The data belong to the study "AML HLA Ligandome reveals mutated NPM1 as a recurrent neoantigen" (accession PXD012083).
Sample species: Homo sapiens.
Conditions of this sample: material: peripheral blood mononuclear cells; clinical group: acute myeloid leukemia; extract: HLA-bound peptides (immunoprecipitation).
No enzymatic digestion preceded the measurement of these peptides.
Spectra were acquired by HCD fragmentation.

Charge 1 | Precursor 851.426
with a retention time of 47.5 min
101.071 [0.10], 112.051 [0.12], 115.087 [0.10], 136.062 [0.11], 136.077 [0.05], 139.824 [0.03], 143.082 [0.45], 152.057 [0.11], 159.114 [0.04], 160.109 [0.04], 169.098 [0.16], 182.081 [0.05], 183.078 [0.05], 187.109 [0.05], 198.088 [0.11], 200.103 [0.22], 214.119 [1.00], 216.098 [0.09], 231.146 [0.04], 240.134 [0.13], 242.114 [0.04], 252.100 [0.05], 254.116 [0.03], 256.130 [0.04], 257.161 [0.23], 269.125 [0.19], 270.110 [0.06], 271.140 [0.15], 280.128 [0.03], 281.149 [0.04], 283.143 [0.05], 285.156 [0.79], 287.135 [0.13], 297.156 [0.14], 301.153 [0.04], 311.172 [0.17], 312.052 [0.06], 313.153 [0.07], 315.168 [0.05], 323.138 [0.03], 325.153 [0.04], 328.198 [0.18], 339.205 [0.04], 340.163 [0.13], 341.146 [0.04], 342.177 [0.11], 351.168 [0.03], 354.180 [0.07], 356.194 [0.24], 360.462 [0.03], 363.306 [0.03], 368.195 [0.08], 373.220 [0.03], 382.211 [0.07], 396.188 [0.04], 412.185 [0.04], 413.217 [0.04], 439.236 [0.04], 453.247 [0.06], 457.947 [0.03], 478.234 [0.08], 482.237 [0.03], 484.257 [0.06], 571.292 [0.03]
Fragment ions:
101.071 imm Q
115.087 a2
136.077 imm Y
143.082 b2
159.114 internal SV-CO
169.098 internal SV-H2O
182.081 y1
187.109 internal SV
198.088 internal QS-H2O
200.103 internal AQ
214.119 b3
216.098 internal QS
257.161 a4
269.125 internal AQS-H2O
271.140 internal AAQ
281.149 y2
285.156 b4
287.135 internal AQS
297.156 internal QSV-H2O
315.168 internal QSV
328.198 a5
342.177 internal AAAQ
356.194 b5
478.234 y4-H2O
484.257 b6
Possible sequences:
  AAAAAQSVY (0.99)
Theoretical neutral mass: 850.4185 Da
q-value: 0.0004
Source protein: Glutathione peroxidase 1 (GPX1, P07203)